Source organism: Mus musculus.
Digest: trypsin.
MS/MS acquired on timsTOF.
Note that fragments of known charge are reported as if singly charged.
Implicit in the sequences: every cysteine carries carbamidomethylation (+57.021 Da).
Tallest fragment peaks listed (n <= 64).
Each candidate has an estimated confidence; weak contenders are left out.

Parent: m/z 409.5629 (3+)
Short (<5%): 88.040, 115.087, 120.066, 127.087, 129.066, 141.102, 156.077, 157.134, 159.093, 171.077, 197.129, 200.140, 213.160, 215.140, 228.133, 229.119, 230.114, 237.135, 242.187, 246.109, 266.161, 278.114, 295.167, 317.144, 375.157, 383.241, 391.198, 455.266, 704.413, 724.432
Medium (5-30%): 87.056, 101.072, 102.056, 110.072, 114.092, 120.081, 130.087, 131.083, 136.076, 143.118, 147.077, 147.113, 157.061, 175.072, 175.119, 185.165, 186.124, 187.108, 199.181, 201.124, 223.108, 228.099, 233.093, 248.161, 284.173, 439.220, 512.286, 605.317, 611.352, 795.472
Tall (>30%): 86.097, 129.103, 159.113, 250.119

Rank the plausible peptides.
1. SVSSAALVEVHK 99%

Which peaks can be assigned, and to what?
147.113 (y1+), 284.173 (y2+), 383.241 (y3+), 512.286 (y4+), 611.352 (y5+), 724.432 (y6+), 795.472 (y7+), 187.108 (b2+), 129.103 (y1-H2O+), 130.087 (y1-NH3+), 266.161 (y2-H2O+), 159.113 (a2+), 147.077 (int. SS-CO), 157.061 (int. SS-H2O), 175.072 (int. SS), 185.165 (int. LV-CO), 201.124 (int. VE-CO), 213.160 (int. LV), 228.099 (int. SSA-H2O), 229.119 (int. VE), 230.114 (int. SAA), 237.135 (int. VH), 246.109 (int. SSA), 317.144 (int. SSAA), 86.097 (immonium L/I), 102.056 (immonium E), 110.072 (immonium H)

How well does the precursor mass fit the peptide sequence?
The calculated m/z equals 409.5628; accordingly, the error equals +0.2 ppm.

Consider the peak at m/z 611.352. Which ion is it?
The signal at m/z 611.352 corresponds to y5+, namely the last 5 residues (VEVHK), charge 1+.